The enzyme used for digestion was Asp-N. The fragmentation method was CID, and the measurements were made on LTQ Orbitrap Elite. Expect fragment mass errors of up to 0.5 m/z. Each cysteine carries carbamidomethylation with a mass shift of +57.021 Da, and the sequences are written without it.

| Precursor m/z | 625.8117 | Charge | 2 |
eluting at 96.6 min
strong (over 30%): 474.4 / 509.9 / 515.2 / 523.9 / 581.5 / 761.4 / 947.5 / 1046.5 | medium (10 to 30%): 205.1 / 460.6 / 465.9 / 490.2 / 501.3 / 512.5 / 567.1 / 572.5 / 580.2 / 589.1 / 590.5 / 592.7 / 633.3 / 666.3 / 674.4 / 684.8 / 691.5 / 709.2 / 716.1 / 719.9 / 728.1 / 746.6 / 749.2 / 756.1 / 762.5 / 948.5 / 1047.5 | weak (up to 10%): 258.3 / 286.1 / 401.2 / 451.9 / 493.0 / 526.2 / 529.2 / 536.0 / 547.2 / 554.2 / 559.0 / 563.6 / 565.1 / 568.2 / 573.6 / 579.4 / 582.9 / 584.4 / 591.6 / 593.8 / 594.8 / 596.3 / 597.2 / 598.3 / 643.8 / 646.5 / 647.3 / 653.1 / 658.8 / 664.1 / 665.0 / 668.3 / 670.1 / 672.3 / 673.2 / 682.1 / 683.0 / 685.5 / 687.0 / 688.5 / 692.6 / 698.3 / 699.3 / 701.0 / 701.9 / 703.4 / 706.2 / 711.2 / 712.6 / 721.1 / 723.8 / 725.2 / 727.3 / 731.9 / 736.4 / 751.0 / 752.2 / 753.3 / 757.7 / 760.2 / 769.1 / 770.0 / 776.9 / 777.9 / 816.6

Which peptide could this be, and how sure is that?
DPLHGLQWVDA, probability 0.99

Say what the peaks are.
205.1  y2
490.2  y4
633.3  b6
761.4  b7
947.5  b8
474.4  b8++
1046.5  b9
523.9  b9++
581.5  b10++
286.1  y3-H2O
762.5  b7 isotope
948.5  b8 isotope
1047.5  b9 isotope

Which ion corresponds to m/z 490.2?
For m/z 490.2, the assignment is y4: the last 4 residues (WVDA), charge 1+.